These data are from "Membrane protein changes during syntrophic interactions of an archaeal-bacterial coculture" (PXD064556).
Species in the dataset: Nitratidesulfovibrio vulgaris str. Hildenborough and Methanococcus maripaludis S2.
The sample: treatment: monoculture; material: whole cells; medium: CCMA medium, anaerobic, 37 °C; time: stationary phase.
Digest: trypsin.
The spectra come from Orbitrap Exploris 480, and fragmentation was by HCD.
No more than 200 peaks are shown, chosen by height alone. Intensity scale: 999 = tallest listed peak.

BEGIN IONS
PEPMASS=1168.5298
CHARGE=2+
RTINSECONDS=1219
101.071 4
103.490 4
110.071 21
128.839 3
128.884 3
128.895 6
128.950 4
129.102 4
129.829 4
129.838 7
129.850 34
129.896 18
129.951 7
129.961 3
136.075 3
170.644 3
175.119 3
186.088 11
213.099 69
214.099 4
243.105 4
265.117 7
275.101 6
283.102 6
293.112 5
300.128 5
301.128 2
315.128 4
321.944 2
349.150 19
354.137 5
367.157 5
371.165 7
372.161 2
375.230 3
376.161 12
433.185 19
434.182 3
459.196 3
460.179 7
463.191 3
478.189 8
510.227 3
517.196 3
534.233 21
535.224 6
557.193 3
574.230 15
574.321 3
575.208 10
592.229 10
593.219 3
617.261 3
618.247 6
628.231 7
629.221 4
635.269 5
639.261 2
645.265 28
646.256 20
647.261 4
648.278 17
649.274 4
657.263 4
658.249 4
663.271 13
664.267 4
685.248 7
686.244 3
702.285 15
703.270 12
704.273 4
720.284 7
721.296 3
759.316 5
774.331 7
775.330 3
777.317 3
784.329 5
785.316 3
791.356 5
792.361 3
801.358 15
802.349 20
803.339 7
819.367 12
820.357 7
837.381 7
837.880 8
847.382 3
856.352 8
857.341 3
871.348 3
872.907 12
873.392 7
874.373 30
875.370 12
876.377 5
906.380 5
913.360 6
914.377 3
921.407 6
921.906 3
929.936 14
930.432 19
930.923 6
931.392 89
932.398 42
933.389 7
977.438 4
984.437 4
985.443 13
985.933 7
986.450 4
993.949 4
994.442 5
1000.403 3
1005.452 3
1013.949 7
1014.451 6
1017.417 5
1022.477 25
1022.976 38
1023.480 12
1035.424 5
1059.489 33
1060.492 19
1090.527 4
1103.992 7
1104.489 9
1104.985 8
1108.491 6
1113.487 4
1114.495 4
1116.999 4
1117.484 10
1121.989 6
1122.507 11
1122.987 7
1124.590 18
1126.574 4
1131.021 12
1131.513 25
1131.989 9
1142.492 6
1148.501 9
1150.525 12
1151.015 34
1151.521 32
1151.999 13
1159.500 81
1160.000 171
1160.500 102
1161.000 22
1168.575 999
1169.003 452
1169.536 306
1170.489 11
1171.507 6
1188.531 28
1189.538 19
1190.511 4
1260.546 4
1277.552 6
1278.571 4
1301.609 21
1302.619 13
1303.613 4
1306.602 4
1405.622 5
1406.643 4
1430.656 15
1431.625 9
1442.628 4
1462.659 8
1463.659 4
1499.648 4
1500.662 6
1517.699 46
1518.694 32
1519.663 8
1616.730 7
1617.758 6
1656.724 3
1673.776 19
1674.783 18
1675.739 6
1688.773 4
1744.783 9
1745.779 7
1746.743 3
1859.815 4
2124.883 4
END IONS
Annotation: 213.099 y(2), 376.161 y(3), 433.185 y(4), 534.233 y(5), 648.278 y(6), 777.317 y(7), 874.373 y(8), 931.392 y(9), 1059.489 y(10), 1188.531 y(11), 1301.609 y(12), 1430.656 y(13), 1517.699 y(14), 1616.730 y(15), 1673.776 y(16), 837.381 y(16)^2+, 1744.783 y(17), 872.907 y(17)^2+, 929.936 y(18)^2+, 993.949 y(19)^2+, 1022.477 y(20)^2+, 1103.992 y(21)^2+, 293.112 b(2), 478.189 b(4), 592.229 b(5), 663.271 b(6), 720.284 b(7), 819.367 b(8), 906.380 b(9), 1035.424 b(10), 1148.501 b(11), 1277.552 b(12), 1462.659 b(14), 1688.773 b(16), 1131.021 b(21)^2+, 759.316 y(7)-H2O, 856.352 y(8)-H2O, 857.341 y(8)-NH3, 914.377 y(9)-NH3, 1171.507 y(11)-NH3, 1499.648 y(14)-H2O, 1500.662 y(14)-NH3, 1656.724 y(16)-NH3, 921.407 y(18)-NH3^2+, 985.443 y(19)-NH3^2+, 1013.949 y(20)-NH3^2+, 275.101 b(2)-H2O, 460.179 b(4)-H2O, 574.230 b(5)-H2O, 575.208 b(5)-NH3, 645.265 b(6)-H2O, 646.256 b(6)-NH3, 702.285 b(7)-H2O, 703.270 b(7)-NH3, 801.358 b(8)-H2O, 802.349 b(8)-NH3, 1017.417 b(10)-H2O, 1131.513 b(11)-NH3, 1260.546 b(12)-NH3, 1121.989 b(21)-H2O^2+, 1122.507 b(21)-NH3^2+, 265.117 a(2), 1159.500 prec-H2O^2+, 1160.000 prec-NH3^2+, 186.088 int. GQ, 300.128 int. GQN, 301.128 int. YH, 349.150 int. YGQ, 371.165 int. GQNA, 459.196 int. TGYH, 463.191 int. YGQN, 101.071 imm Q, 110.071 imm H, 136.075 imm Y, 647.261 b(6)-NH3 M+1, 704.273 b(7)-NH3 M+1, 837.880 y(16)^2+ M+1, 875.370 y(8) M+1, 876.377 y(8) M+2, 921.906 y(18)-NH3^2+ M+1, 930.432 y(18)^2+ M+1, 932.398 y(9) M+1, 1014.451 y(20)-NH3^2+ M+1, 1022.976 y(20)^2+ M+1, 1023.480 y(20)^2+ M+2, 1060.492 y(10) M+1, 1104.489 y(21)^2+ M+1, 1104.985 y(21)^2+ M+2, 1160.500 prec-NH3^2+ M+1, 1161.000 prec-NH3^2+ M+2, 1189.538 y(11) M+1, 1302.619 y(12) M+1, 1303.613 y(12) M+2, 1463.659 b(14) M+1, 1518.694 y(14) M+1, 1674.783 y(16) M+1, 1745.779 y(17) M+1
Likeliest peptide: EYGQNAGVSEIEKGPENTGYHG
Estimated probability: 99%
Molecular formula: C99H146N28O38; Theoretical neutral mass: 2335.0353 Da; Bonds covered: 21 of 21; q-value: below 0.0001; Species: Methanococcus maripaludis; Observed mass: 2335.045 Da